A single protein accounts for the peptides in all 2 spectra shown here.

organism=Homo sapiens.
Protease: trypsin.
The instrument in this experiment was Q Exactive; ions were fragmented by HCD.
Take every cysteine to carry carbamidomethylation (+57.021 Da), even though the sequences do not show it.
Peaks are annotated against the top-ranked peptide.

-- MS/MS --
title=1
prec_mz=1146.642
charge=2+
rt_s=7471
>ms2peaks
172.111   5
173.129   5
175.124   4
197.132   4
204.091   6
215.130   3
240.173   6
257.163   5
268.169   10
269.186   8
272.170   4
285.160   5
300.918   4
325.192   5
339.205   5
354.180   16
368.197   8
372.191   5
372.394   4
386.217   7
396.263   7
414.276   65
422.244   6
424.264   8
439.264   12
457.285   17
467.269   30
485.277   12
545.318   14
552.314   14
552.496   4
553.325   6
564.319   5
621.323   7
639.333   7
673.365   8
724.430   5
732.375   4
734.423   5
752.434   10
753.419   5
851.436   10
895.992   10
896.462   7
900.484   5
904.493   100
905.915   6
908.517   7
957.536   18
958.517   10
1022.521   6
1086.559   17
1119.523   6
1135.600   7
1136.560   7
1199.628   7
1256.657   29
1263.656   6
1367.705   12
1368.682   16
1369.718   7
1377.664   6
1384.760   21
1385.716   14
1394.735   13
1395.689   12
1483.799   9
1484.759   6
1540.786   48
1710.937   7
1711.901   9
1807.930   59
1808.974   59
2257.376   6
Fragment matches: 904.49: y18 2+, 414.28: y4, 1540.79: y15, 467.27: b6-H2O, 1256.66: y12, 957.54: y9, 1086.56: y10, 354.18: b5-H2O, 545.32: y5, 552.31: internal-PGIGVQ, 1367.71: y13-NH3, 485.28: b6, 268.17: internal-GLP, 752.43: b9, 895.99: y18-NH3 2+, 1483.80: y14, 673.37: y6, 1710.94: y17, 1199.63: y11, 621.32: b8-H2O, 396.26: y4-H2O, 908.52: b11, 639.33: b8, 173.13: a2, 372.19: b5, 564.32: b7-H2O, 900.48: y8, 734.42: b9-H2O
Peptide call: TVGGGLPGIGVQGLEGNLQMPGIK
Posterior probability: 99%

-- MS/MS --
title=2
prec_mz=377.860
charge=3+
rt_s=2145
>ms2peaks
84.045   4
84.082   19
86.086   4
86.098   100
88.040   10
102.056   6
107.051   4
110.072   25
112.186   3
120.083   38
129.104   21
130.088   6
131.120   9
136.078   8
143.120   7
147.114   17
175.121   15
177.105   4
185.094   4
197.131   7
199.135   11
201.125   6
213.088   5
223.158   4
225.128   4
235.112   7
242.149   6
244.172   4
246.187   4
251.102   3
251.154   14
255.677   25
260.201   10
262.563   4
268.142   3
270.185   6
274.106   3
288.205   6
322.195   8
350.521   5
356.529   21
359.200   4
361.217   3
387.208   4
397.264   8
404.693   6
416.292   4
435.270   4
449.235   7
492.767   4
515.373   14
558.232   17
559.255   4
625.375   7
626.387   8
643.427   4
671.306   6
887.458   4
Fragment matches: 86.10: imm L/I, 120.08: imm F, 255.68: y4 2+, 110.07: imm H, 356.53: precursor-CH4SO 3+, 129.10: y1-H2O, 84.08: imm K-NH3, 147.11: y1, 251.15: internal-LH, 199.14: y3 2+, 260.20: y2, 88.04: imm D, 397.26: y3, 625.38: y5, 130.09: y1-NH3, 213.09: internal-PD, 185.09: internal-PD-CO, 223.16: internal-LH-CO, 492.77: y8 2+
Peptide call: M[Oxidation]PDFDLHLK
Posterior probability: 98%

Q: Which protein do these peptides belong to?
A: Neuroblast differentiation-associated protein AHNAK (AHNAK, Q09666).